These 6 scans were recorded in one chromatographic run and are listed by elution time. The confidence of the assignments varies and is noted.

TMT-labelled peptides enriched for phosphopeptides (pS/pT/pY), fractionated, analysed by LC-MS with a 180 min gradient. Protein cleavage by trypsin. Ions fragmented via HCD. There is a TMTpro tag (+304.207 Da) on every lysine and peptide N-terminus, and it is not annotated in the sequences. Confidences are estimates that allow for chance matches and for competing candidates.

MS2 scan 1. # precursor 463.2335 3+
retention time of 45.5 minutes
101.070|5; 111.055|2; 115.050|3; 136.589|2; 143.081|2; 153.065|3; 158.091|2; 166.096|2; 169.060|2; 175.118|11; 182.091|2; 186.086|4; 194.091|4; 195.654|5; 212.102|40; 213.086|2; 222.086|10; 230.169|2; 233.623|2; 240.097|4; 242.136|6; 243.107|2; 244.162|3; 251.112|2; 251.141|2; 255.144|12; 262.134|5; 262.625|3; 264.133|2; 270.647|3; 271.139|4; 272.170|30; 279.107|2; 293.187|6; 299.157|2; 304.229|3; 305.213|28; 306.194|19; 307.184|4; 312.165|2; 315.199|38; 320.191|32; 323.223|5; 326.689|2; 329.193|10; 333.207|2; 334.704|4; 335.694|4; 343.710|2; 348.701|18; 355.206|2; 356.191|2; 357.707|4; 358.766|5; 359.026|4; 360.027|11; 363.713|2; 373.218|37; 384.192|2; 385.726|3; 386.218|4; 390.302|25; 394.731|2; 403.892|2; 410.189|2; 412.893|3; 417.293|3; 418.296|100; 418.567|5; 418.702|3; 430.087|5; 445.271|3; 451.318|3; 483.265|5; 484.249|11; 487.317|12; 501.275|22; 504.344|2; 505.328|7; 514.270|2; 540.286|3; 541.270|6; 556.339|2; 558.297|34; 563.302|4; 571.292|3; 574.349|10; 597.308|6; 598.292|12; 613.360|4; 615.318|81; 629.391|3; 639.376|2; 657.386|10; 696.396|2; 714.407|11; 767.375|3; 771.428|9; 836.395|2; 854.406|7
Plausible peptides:
#1 LSS(+79.97)TGGQTPR [0.75]
#2 LSST(+79.97)GGQTPR [0.15]
#3 LS(+79.97)STGGQTPR [0.10]
Explained peaks, taking the likeliest candidate:
y(1): 175.118
y(2): 272.170
y(2)++: 136.589
y(3): 373.218
y(4): 501.275
y(4)++: 251.141
y(5): 558.297
y(6): 615.318
b(1): 418.296
b(2): 505.328
y(1)-NH3: 158.091
y(2)-NH3: 255.144
y(3)-H2O: 355.206
y(3)-NH3: 356.191
y(4)-H2O: 483.265
y(4)-NH3: 484.249
y(4)-H2O++: 242.136
y(5)-H2O: 540.286
y(5)-NH3: 541.270
y(5)-H2O++: 270.647
y(5)-NH3++: 271.139
y(6)-H2O: 597.308
y(6)-NH3: 598.292
y(6)-H2O++: 299.157
b(2)-H2O: 487.317
b(3)-H3PO4: 574.349
a(1): 390.302
internal GG: 115.050
internal GQ: 186.086
internal GGQ: 243.107
imm Q: 101.070
intact tag: 305.213

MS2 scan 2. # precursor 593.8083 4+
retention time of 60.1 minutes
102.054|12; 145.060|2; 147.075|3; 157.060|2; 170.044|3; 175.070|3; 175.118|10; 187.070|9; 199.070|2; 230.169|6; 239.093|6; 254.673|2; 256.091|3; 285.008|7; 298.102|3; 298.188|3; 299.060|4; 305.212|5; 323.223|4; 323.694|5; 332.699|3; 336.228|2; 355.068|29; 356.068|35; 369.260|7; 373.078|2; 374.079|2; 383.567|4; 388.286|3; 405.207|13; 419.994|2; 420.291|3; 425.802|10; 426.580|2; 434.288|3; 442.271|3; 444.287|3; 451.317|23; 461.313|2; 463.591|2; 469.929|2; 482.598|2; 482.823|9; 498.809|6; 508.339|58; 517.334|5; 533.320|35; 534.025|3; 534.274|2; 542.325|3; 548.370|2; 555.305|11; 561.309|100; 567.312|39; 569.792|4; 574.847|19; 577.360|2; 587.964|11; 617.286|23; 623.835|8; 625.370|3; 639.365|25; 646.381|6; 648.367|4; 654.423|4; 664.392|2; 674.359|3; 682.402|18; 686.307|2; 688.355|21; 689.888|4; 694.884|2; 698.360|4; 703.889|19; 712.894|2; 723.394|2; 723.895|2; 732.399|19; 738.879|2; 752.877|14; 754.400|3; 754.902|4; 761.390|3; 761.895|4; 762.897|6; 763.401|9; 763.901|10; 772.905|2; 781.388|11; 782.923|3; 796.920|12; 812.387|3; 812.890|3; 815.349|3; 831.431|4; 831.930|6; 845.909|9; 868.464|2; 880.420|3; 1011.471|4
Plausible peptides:
#1 KLNS(+79.97)DEEGESSGK [0.99]
Explained peaks:
y(1): 451.317
y(2): 508.339
y(2)++: 254.673
y(3)++: 298.188
y(4): 682.402
y(6): 868.464
b(1)++: 369.260
b(2)++: 425.802
b(3)++: 482.823
b(5)++: 623.835
b(6)++: 688.355
b(7)++: 752.877
b(8)++: 781.388
b(9)++: 845.909
y(1)-NH3: 434.288
y(3)-H2O: 577.360
y(4)-H2O: 664.392
y(4)-H2O++: 332.699
b(4)-H3PO4++: 517.334
b(5)-H3PO4++: 574.847
b(6)-H3PO4++: 639.365
b(7)-H3PO4++: 703.889
b(8)-H3PO4++: 732.399
b(9)-H3PO4++: 796.920
b(10)-H2O++: 880.420
imm E: 102.054
intact tag: 305.212

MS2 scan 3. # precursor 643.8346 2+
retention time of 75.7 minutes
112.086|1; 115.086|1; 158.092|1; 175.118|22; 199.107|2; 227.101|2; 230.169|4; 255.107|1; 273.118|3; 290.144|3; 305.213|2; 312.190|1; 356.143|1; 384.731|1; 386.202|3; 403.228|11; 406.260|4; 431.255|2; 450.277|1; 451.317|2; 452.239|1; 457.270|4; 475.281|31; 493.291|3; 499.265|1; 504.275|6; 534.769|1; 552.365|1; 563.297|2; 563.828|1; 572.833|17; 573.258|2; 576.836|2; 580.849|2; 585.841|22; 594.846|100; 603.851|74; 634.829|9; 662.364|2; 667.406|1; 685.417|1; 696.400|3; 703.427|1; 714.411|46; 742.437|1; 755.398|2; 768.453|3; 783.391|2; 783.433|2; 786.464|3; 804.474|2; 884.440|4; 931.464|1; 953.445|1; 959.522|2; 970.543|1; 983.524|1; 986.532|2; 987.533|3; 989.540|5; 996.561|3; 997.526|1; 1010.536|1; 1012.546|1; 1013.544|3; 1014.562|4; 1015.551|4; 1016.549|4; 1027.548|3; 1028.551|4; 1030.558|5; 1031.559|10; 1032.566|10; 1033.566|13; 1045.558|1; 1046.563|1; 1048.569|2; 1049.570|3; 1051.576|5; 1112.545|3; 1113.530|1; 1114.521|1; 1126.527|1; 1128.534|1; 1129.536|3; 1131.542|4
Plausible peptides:
#1 ST(+79.97)PLTLDR [0.65]
#2 ST(+79.97)PLLTDR [0.05]
Explained peaks, taking the likeliest candidate:
y(1): 175.118
y(2): 290.144
y(3): 403.228
y(4): 504.275
y(6): 714.411
b(2): 573.258
b(4): 783.391
b(5): 884.440
b(6): 997.526
b(7): 1112.545
y(1)-NH3: 158.092
y(2)-NH3: 273.118
y(3)-NH3: 386.202
y(6)-H2O: 696.400
b(2)-H3PO4: 475.281
b(4)-H3PO4: 685.417
b(5)-H3PO4: 786.464
a(4): 755.398
prec-H3PO4++: 594.846
prec-H2O++: 634.829
internal PLT: 312.190
imm R-NH3: 112.086
intact tag: 305.213

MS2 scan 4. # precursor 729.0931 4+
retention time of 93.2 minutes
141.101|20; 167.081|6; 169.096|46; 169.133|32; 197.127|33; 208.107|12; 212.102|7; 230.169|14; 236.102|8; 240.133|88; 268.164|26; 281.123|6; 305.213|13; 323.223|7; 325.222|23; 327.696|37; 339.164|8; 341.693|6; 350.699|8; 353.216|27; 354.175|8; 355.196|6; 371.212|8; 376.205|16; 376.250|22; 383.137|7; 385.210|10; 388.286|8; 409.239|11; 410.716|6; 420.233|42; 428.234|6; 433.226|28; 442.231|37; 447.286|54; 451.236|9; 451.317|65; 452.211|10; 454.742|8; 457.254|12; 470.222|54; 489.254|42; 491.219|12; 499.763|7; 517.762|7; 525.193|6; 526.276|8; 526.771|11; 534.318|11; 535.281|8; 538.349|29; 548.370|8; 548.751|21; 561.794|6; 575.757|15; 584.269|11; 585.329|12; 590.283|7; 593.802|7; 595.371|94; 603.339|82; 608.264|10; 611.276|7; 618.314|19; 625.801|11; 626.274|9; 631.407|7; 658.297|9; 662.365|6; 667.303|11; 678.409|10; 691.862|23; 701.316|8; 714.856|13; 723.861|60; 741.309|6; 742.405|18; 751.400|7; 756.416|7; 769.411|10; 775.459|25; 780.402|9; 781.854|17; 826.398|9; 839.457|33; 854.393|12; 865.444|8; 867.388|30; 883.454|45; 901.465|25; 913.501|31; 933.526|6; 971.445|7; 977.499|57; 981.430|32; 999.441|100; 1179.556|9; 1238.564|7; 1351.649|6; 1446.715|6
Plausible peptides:
#1 AASS(+79.97)PSNPAALPVASDSS(+79.97)PM(+15.99)GSK [0.75]
#2 AASS(+79.97)PSNPAALPVAS(+79.97)DSSPM(+15.99)GSK [0.15]
#3 AASS(+79.97)PSNPAALPVASDS(+79.97)SPM(+15.99)GSK [0.10]
Explained peaks, taking the likeliest candidate:
y(1): 451.317
y(2): 538.349
y(3): 595.371
y(4): 742.405
y(5): 839.457
y(5)++: 420.233
y(12)++: 781.854
b(1): 376.250
b(2): 447.286
b(3): 534.318
b(4): 701.316
b(7): 999.441
b(10): 1238.564
b(11): 1351.649
y(4)-CH4SO: 678.409
y(5)-CH4SO: 775.459
y(6)-H3PO4++: 454.742
b(4)-H3PO4: 603.339
b(6)-H2O: 867.388
b(7)-H3PO4: 901.465
b(7)-H2O: 981.430
a(7): 971.445
internal PAA: 240.133
internal PVA: 268.164
internal PAAL: 353.216
internal NPAA: 354.175
internal PVAS: 355.196
internal PVASD: 470.222
intact tag: 305.213

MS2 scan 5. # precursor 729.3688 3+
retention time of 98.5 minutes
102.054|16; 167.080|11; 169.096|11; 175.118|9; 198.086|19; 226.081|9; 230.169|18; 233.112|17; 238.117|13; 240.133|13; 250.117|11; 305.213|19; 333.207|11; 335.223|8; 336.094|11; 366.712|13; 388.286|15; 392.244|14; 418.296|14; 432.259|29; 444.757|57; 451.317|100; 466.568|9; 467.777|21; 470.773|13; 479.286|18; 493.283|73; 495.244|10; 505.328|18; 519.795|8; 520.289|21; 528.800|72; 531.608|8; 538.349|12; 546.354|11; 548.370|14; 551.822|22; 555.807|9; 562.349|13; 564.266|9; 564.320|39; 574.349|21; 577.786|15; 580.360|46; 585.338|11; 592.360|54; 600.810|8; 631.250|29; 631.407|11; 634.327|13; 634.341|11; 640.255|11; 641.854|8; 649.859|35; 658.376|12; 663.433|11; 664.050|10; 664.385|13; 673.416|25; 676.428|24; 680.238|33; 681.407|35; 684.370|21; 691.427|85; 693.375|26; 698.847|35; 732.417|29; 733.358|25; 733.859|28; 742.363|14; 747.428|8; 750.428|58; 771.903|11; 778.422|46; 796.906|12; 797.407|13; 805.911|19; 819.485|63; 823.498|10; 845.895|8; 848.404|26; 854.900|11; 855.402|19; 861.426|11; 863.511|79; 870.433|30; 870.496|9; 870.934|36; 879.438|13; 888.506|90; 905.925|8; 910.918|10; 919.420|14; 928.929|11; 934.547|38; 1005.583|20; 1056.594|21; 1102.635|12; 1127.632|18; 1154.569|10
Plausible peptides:
#1 SLSVQS(+79.97)PAALS(+79.97)TEK [0.98]
Explained peaks:
y(1): 451.317
y(2): 580.360
y(3): 681.407
y(4): 848.404
y(8)++: 600.810
b(1): 392.244
b(2): 505.328
b(3): 592.360
b(4): 691.427
b(5): 819.485
b(8): 1154.569
y(2)-H2O: 562.349
y(3)-NH3: 664.385
y(4)-H3PO4: 750.428
y(5)-H3PO4: 863.511
y(5)-H3PO4++: 432.259
y(6)-H3PO4: 934.547
y(6)-H3PO4++: 467.777
y(7)-H3PO4: 1005.583
y(8)-H3PO4: 1102.635
y(8)-H3PO4++: 551.822
b(3)-H2O: 574.349
b(4)-H2O: 673.416
b(6)-H3PO4: 888.506
b(8)-H3PO4: 1056.594
b(9)-H3PO4: 1127.632
a(4): 663.433
internal PA: 169.096
internal PAA: 240.133
internal S(+79.97)PA: 336.094
imm E: 102.054
intact tag: 305.213

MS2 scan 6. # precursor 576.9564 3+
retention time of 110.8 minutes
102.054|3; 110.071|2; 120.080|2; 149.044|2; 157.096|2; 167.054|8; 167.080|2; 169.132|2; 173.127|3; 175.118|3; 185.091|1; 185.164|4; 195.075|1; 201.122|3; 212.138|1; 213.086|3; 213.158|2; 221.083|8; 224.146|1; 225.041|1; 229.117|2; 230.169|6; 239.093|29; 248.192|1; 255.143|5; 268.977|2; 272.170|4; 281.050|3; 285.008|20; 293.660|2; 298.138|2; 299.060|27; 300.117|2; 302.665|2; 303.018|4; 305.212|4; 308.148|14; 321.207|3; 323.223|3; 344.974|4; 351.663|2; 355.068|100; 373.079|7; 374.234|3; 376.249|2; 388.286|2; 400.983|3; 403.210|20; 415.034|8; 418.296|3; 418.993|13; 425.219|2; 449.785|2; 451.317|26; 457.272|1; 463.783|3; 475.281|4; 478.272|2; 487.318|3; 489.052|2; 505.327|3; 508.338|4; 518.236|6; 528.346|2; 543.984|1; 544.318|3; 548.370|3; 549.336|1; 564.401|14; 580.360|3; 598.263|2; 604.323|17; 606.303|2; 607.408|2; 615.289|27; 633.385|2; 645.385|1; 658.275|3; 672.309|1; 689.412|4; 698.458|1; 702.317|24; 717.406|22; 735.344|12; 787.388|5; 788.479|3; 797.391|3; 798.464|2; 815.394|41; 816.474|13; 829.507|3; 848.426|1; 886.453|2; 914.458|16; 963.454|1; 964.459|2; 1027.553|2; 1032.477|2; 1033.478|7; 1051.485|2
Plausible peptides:
#1 S(+79.97)TELVLSPDMPR [0.80]
#2 ST(+79.97)ELVLSPDMPR [0.20]
Explained peaks, taking the likeliest candidate:
y(1): 175.118
y(2): 272.170
y(3): 403.210
y(4): 518.236
y(5): 615.289
y(5)++: 308.148
y(6): 702.317
y(6)++: 351.663
b(5): 914.458
y(2)-NH3: 255.143
y(5)-NH3: 598.263
y(7)-H2O: 797.391
b(2)-H3PO4: 475.281
b(3)-H3PO4: 604.323
b(4)-H3PO4: 717.406
b(5)-H3PO4: 816.474
a(5): 886.453
internal SPD: 300.117
imm E: 102.054
intact tag: 305.212